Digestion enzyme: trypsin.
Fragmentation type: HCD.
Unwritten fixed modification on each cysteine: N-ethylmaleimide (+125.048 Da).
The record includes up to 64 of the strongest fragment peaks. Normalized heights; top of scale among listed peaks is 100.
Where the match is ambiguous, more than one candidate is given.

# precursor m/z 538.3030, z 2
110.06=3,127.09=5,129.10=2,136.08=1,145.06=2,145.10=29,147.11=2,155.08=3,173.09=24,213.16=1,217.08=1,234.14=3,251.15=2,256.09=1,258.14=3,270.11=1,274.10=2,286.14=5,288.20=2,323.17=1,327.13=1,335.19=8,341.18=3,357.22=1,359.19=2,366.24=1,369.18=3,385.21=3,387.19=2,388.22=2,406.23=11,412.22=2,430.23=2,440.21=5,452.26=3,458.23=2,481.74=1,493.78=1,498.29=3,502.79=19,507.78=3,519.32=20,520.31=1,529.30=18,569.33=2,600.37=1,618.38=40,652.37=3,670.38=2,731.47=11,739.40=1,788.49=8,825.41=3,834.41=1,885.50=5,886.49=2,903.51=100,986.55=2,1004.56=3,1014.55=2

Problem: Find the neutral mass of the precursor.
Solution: By the relation M = (m/z − 1.00728) × 2, M is 1074.591 Da.

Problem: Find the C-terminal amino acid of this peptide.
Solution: Lysine [K].

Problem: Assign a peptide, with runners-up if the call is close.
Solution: ATN[+0.9840]GIVLATSK [near certain, 99%]

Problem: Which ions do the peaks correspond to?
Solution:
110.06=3 unassigned,127.09=5 unassigned,129.10=2 y1-18,136.08=1 unassigned,145.06=2 unassigned,145.10=29 a2,147.11=2 y1,155.08=3 b2-18,173.09=24 b2,213.16=1 int. IV,217.08=1 int. TN[+0.9840],234.14=3 y2,251.15=2 unassigned,256.09=1 int. TN[+0.9840]G-18,258.14=3 unassigned,270.11=1 b3-18,274.10=2 int. TN[+0.9840]G,286.14=5 int. N[+0.9840]GI,288.20=2 unassigned,323.17=1 unassigned,327.13=1 b4-18,335.19=8 y3,341.18=3 unassigned,357.22=1 unassigned,359.19=2 unassigned,366.24=1 y7(2+),369.18=3 unassigned,385.21=3 int. N[+0.9840]GIV,387.19=2 int. TN[+0.9840]GI,388.22=2 y4-18,406.23=11 y4,412.22=2 unassigned,430.23=2 a5,440.21=5 b5-18,452.26=3 y9(2+),458.23=2 b5,481.74=1 unassigned,493.78=1 y10-18(2+),498.29=3 unassigned,502.79=19 y10(2+),507.78=3 unassigned,519.32=20 y5,520.31=1 unassigned,529.30=18 p-18(2+),569.33=2 unassigned,600.37=1 y6-18,618.38=40 y6,652.37=3 b7-18,670.38=2 b7,731.47=11 y7,739.40=1 unassigned,788.49=8 y8,825.41=3 unassigned,834.41=1 unassigned,885.50=5 y9-18,886.49=2 y9-17,903.51=100 y9,986.55=2 y10-18,1004.56=3 y10,1014.55=2 unassigned

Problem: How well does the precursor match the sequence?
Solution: Expected m/z 538.3033; deviation -0.6 ppm.